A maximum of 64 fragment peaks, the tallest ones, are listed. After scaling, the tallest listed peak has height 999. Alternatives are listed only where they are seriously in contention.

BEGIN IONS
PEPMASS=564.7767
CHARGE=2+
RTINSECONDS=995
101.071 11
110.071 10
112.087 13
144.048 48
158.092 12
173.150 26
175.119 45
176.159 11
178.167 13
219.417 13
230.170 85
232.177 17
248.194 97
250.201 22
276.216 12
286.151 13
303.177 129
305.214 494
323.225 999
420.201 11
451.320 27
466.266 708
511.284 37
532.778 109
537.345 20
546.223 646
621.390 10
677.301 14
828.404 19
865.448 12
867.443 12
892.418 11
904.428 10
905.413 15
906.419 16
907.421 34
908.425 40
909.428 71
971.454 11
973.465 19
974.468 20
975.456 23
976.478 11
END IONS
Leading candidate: [+304.2071]-M[+15.9949]GAENMR
Confidence: 90%
Competing matches: none
Modified residues: a TMTpro tag on the N-terminus and oxidation on M1
Formula: C38[13C]7H78N12[15N]2O15S2
Precursor error: +0.0 ppm
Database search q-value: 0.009
Fragment matches: 112.087 (immonium R-NH3), 158.092 (y1-NH3), 175.119 (y1), 305.214 (tag ion), 420.201 (y3), 532.778 (p-CH4SO++), 677.301 (y6)

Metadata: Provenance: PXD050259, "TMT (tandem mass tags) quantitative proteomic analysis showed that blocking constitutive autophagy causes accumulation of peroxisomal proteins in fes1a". The sample derives from Arabidopsis thaliana. Enzyme used for proteolysis: trypsin. Precursors were fragmented using HCD; instrument: Q Exactive HF.